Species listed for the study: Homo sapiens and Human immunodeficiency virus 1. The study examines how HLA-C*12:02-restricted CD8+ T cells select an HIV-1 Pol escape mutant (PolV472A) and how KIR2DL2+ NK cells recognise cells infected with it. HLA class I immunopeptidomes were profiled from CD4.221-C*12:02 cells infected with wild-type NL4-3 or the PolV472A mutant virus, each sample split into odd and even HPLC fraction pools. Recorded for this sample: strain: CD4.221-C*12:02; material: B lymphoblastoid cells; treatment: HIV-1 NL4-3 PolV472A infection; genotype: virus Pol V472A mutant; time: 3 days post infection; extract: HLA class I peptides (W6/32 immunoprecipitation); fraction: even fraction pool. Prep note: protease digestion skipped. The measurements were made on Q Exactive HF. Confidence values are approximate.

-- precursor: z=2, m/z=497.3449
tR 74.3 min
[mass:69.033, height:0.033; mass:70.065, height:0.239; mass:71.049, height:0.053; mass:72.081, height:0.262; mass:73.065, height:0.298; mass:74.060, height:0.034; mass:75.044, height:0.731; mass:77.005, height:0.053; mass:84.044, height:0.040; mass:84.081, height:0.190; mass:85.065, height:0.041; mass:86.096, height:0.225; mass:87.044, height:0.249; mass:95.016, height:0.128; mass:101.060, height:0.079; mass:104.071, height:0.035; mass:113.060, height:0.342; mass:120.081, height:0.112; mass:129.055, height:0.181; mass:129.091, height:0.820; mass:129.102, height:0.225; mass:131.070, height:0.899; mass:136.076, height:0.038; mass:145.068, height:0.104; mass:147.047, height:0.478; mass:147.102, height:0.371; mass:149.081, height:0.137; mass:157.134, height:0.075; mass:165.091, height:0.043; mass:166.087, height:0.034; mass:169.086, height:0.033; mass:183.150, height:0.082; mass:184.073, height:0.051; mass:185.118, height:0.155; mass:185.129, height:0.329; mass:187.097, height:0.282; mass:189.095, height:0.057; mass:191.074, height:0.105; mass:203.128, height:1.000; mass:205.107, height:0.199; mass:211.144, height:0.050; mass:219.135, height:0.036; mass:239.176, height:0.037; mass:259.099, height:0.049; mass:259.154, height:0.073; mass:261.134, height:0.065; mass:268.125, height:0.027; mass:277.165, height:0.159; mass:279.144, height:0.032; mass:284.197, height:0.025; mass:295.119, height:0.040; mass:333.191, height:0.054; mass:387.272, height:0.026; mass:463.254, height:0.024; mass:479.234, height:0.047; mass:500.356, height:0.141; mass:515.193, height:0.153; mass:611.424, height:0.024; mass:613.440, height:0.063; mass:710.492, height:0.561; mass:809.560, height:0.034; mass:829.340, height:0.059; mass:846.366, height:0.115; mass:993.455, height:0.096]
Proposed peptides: {"LAVPLRVLL": "fairly confident"}
Intensity explained: 18%
Bonds covered: 4 of 8
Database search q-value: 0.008
Protein match: Inactive phospholipid phosphatase 7 (PLPP7, Q8NBV4)
Residues: 210-218
Residues the ladder does not order: L1-A2, R6-L9
Identified fragments: {"70.07": "imm P", "72.08": "imm V", "86.10": "imm L/I", "157.13": "a2", "185.13": "b2", "284.20": "b3", "500.36": "y4", "613.44": "y5", "710.49": "y6", "809.56": "y7"}